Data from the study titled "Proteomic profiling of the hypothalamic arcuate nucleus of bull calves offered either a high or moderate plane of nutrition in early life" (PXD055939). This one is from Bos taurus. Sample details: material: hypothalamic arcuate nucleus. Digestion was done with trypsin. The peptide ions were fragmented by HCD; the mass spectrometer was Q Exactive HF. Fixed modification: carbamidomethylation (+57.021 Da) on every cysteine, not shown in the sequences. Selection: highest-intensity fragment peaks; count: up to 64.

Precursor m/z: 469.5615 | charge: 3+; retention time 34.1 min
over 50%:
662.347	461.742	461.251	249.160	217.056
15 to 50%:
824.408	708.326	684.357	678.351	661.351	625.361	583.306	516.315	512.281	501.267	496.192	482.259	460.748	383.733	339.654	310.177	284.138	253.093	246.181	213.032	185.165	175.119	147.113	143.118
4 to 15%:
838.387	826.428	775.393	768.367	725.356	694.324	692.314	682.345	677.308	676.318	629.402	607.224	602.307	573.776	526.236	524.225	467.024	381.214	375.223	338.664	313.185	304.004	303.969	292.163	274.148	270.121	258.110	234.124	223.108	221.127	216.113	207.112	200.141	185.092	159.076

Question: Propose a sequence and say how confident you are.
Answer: GWHDVQTTTAYK, 0.99

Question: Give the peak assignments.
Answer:
| m/z | ion |
|---|---|
| 147.113 | y1 +K |
| 310.177 | y2 +Y |
| 381.214 | y3 +A |
| 482.259 | y4 +T |
| 583.306 | y5 +T |
| 292.163 | y5++ |
| 684.357 | y6 +T |
| 496.192 | b4 |
| 573.776 | y10-NH3++ |
| 216.113 | a2 |

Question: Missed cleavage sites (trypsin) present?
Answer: Zero missed sites.

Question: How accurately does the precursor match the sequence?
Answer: theoretical_mz=469.5615; error=0.0 ppm.

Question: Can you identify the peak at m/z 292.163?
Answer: The ion y5++ gives the peak at m/z 292.163; it corresponds to the last 5 residues (TTAYK), charge 2+.

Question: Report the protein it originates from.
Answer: TPD52 like 1 (TPD52L1, A0A3Q1LYV4), residues 106 to 117.